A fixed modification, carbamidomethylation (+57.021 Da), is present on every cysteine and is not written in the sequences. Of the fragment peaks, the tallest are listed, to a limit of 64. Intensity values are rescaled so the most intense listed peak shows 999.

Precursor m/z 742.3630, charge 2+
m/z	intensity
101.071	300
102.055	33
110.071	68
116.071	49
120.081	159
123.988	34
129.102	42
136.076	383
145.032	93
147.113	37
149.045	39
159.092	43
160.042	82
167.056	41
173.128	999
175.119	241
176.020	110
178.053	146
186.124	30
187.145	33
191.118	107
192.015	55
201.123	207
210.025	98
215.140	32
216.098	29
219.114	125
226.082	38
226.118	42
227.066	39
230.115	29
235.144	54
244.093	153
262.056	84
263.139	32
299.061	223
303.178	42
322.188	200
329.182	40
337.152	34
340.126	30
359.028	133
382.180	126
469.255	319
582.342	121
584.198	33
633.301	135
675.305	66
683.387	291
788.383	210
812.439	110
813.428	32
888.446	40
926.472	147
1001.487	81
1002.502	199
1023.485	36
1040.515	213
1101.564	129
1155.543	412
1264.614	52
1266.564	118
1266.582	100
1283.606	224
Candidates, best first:
- SIQDNNETLFFR, probability 0.99
Formula: C65H98N18O22 | Calculated mass: 1482.7103 Da | Error: +0.8 ppm | Intensity explained: 55% | Cleavages seen: 9 of 11 | Residues whose order the peaks leave open: S1-I2, N6-E7
Annotation: 173.128 a2 | 1155.543 y9 | 469.255 y3 | 101.071 Q immonium | 683.387 y5 | 175.119 y1 | 1283.606 y10 | 1040.515 y8 | 201.123 b2 | 322.188 y2 | 120.081 F immonium | 244.093 internal QD | 926.472 y7 | 633.301 y10-18(2+) | 582.342 y4 | 1266.582 y10-17 | 329.182 b3 | 1023.485 y8-17 | 187.145 internal TL-28 | 102.055 E immonium | 215.140 internal TL | 216.098 internal QD-28

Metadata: Proteins were subjected to digestion with trypsin. These spectra were measured on Orbitrap Fusion. The software merged each recognised isotope cluster into one peak at charge 1.